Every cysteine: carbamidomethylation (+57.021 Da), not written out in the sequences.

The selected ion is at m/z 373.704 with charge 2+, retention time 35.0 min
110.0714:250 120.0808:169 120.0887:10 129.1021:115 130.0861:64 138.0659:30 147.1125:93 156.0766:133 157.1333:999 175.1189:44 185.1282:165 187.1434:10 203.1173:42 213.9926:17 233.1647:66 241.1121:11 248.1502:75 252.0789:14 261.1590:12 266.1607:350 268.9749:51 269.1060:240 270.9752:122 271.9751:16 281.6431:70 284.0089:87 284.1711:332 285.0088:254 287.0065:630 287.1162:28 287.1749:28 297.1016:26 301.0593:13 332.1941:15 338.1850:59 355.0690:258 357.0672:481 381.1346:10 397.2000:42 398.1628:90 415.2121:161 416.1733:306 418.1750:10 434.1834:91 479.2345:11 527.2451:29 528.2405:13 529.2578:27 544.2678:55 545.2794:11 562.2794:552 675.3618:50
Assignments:
147.1125 y1+ +K
284.1711 y2+ +H
415.2121 y3+ +M
562.2794 y4+ +F
281.6431 y4++
675.3618 y5+ +L
338.1850 y5++
185.1282 b2+ +AL
332.1941 b3+ +F
129.1021 y1-H2O+
130.0861 y1-NH3+
266.1607 y2-H2O+
397.2000 y3-H2O+
544.2678 y4-H2O+
157.1333 a2+
233.1647 internal-LF-CO
241.1121 internal-MH-CO
261.1590 internal-LF
269.1060 internal-MH
416.1733 internal-FMH
529.2578 internal-LFMH
110.0714 imm(H)
120.0808 imm(F)
Sequence: ALFMHK
Confidence: near certain
Other contenders: none found
PTMs: none
Chemical formula: C35H55N9O7S
Monoisotopic mass: 745.3945 Da
Cleavages seen: 5 of 5
Species: Homo sapiens
Precursor neutral mass: 745.393 Da

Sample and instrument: Origin (species): Homo sapiens. The method of fragmentation was HCD.